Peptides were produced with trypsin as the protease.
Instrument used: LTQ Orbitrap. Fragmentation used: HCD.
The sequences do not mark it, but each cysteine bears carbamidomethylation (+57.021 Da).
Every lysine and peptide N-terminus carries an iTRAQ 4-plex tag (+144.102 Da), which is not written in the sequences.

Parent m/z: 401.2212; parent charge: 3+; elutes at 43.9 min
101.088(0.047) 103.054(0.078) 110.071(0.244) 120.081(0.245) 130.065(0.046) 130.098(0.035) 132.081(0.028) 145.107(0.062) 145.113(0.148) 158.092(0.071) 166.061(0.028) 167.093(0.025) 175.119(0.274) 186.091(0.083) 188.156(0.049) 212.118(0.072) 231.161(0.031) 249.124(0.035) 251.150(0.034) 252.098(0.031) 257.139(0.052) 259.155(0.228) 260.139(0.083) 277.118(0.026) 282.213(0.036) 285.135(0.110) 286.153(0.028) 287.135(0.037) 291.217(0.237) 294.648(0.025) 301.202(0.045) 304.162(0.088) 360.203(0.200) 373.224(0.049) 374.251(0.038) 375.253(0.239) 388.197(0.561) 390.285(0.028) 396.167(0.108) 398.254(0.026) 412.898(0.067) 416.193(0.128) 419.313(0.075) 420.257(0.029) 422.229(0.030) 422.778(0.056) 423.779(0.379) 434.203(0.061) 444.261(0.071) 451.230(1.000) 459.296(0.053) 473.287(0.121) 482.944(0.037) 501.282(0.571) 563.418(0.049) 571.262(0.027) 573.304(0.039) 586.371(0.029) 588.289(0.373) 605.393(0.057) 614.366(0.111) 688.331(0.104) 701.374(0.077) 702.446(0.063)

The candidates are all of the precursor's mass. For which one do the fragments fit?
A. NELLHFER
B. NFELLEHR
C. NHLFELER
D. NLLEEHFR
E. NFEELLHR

Which one? A, NELLHFER. Number of matched b and y ions: 10 for A, 2 for B, 3 for C, 5 for D and 2 for E.

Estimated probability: 99%
Labelled peaks:
451.230 → y3
501.282 → b3
388.197 → b2
588.289 → y4
175.119 → y1
120.081 → imm. F
110.071 → imm. H
259.155 → b1
360.203 → a2
473.287 → a3
614.366 → b4
285.135 → int. HF
304.162 → y2
701.374 → y5
158.092 → y1-NH3
434.203 → y3-NH3
257.139 → int. HF-CO
287.135 → y2-NH3
249.124 → int. FE-CO
251.150 → int. LH
586.371 → a4
286.153 → y2-H2O
571.262 → y4-NH3
277.118 → int. FE
294.648 → y4 2+